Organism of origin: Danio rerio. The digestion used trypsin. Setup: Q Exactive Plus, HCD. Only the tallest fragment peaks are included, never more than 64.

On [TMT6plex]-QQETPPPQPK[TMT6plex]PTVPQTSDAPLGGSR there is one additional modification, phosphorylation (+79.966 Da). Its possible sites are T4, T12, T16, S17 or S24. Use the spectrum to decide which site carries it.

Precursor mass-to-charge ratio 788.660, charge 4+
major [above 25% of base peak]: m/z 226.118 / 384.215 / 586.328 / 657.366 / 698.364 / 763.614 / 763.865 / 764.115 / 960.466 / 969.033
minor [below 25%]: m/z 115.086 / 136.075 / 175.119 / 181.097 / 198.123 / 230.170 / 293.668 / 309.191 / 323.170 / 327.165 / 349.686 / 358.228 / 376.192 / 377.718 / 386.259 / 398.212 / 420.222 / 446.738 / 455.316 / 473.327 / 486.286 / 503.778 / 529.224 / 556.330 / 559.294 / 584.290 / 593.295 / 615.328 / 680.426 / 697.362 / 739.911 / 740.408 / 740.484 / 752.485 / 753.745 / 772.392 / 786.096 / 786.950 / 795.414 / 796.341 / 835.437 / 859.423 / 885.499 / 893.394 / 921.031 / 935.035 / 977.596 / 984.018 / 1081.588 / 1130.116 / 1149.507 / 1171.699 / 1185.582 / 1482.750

Judged by y20^3+ at 753.745, y17^2+ at 969.033 and y19^2+ at 1081.588, the fit is to T4 and not to T12. Ion evidence (y10 at 960.466, y17^2+ at 969.033 and y12 at 1185.582) fits T4, not T16. Checked against y10 at 960.466, y17^2+ at 969.033 and y12 at 1185.582: T4 fits, no fit for S17. T4 is the modified position, so the peptide reads [TMT6plex]-QQET[Phospho]PPPQPK[TMT6plex]PTVPQTSDAPLGGSR.

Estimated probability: 0.99
What each peak is: y1 +R 175.12, y4 +GGS 376.19, y6 +PL 586.33, y6^2+ 293.67, y7 +A 657.37, y8 +D 772.39, y9 +S 859.42, y10 +T 960.47, y12 +PQ 1185.58, y12^2+ 593.30, y15 +PTV 1482.75, y17^2+ +PK[TMT6plex] 969.03, y19^2+ +PQ 1081.59, y20^2+ +P 1130.12, y20^3+ 753.75, y21^3+ +P 786.10, b1 +[TMT6plex]-Q 358.23, b2 +Q 486.29, b3 +E 615.33, b4 +T[Phospho] 796.34, b5 +P 893.39, b10^2+ 835.44, b13^2+ +PTV 984.02, y12-H2O^2+ 584.29, b4-H3PO4 698.36, b5-H3PO4 795.41, b12-H3PO4^2+ 885.50, b13-H3PO4^2+ 935.04, internal-PQ-CO 198.12, internal-PQ 226.12, internal-PPQ 323.17, internal-PQT 327.17, internal-PPPQ 420.22, internal-PK[TMT6plex] 455.32, internal-PQTSD 529.22, internal-PQPK[TMT6plex] 680.43, internal-PK[TMT6plex]PTV 752.49, intact tag 230.17